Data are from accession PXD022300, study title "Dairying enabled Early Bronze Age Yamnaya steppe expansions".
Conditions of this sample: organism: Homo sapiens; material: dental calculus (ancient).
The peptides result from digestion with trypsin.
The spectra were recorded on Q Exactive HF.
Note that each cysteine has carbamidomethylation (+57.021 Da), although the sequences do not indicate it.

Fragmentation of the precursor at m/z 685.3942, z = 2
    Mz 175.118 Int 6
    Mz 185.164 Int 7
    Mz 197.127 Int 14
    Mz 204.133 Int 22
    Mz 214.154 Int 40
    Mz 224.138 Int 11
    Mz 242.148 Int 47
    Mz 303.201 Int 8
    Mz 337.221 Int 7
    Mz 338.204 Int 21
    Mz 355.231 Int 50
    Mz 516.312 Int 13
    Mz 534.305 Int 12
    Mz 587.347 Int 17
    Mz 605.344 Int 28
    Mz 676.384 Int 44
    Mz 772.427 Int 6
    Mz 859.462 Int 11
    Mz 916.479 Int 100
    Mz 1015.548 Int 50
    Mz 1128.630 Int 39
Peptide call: QLLVGSNAAGGVVGK - very high
Formula: C59H104N18O19
Precursor mass error: +1.0 ppm
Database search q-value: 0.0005
Stretches of unproven order: Q1-L2, N7-A8, G10-V12, G14-K15
Assigned peaks:
y_2: 204.133
y_3: 303.201
y_6: 516.312
y_7: 587.347
y_9: 772.427
y_10: 859.462
y_11: 916.479
y_12: 1015.548
y_13: 1128.630
b_2: 242.148
b_3: 355.231
b_2-H2O: 224.138
b_3-H2O: 337.221
b_3-NH3: 338.204
a_2: 214.154
p-H2O 2+: 676.384